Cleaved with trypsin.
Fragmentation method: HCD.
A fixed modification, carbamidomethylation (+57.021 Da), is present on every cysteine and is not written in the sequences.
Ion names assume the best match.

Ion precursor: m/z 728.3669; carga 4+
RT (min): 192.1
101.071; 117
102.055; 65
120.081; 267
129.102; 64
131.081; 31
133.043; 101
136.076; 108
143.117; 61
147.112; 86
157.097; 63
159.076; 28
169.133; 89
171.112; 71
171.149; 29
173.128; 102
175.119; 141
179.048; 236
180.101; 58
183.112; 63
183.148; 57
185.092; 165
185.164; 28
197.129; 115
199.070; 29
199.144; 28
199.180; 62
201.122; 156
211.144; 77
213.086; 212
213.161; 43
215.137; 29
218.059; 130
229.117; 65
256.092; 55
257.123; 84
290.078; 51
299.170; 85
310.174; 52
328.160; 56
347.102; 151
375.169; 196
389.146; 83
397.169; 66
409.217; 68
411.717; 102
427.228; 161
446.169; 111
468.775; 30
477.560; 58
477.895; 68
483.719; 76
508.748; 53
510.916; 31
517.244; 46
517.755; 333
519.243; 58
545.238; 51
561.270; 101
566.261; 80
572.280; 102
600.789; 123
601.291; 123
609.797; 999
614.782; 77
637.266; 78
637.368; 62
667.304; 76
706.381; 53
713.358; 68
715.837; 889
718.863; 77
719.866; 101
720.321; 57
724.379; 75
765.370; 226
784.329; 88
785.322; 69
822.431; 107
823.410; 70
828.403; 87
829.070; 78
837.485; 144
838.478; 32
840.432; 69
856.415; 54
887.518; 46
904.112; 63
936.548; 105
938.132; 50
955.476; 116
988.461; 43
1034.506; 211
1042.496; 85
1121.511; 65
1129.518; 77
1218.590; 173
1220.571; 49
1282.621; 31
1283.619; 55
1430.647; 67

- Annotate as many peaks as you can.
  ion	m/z
y1	175.119
y3	409.217
y4	572.280
y6	822.431
y6++	411.717
y8	1034.506
y8++	517.755
y9++	561.270
y10	1218.590
y10++	609.797
y11++	667.304
y12	1430.647
y12++	715.837
y12+++	477.560
y13++	765.370
b2	171.112
b3	299.170
b4	427.228
b6	637.368
b8	837.485
b9	936.548
b12	1282.621
y8-H2O++	508.748
y10-H2O++	600.789
y10-NH3++	601.291
b7-H2O	706.381
a2	143.117
int. VG-CO	129.102
int. VG	157.097
int. VP-CO	169.133
int. VV-CO	171.149
int. LS-CO	173.128
int. LS-H2O	183.112
int. PL-CO	183.148
int. PS	185.092
int. LV-CO	185.164
int. VP	197.129
int. VV	199.144
int. LS	201.122
int. PL	211.144
int. PD	213.086
int. LV	213.161
int. GC	218.059
int. EV	229.117
int. QQ	257.123
int. CE	290.078
int. AQQ	328.160
int. GCE	347.102
int. CEV	389.146
int. PDPS	397.169
int. VGCE	446.169
imm(Q)	101.071
imm(E)	102.055
imm(F)	120.081
imm(C(cam))	133.043
imm(Y)	136.076
y12+++ 13C	477.895

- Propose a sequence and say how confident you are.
  #1 VAQQPLSLVGCEVVPDPSPDHLYSFR, 99%

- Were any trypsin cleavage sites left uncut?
  No missed sites.